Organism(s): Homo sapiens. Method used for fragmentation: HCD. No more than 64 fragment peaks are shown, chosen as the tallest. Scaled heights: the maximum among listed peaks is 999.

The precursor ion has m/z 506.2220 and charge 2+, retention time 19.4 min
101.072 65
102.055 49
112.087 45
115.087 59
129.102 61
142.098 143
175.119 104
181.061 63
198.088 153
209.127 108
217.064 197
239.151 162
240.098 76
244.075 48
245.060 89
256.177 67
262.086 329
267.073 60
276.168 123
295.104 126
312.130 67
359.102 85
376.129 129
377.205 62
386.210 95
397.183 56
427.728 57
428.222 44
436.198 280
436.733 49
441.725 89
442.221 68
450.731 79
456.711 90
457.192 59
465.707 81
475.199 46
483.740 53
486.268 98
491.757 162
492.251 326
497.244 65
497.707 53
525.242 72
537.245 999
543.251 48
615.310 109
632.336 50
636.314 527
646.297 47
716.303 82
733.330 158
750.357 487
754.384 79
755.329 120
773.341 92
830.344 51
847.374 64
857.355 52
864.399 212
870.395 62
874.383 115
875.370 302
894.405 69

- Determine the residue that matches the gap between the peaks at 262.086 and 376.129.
  The residue matching the gap of 114.043 is asparagine (N), residue mass 114.043.

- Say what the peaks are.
    537.25 y4
  636.31 y5
  750.36 y6
  262.09 b2
  436.20 y3
  864.40 y7
  733.33 y6-17
  198.09 b2-64
  376.13 b3
  276.17 y2
  175.12 y1
  245.06 b2-17
  359.10 b3-17
  312.13 b3-64
  847.37 y7-17
  497.71 precursor-17^2+
  244.08 b2-18
  475.20 b4
  112.09 immonium R-17

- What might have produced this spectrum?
  M[Oxidation]NNVTC[Carbamidomethyl]TR
Chance of being right: 99%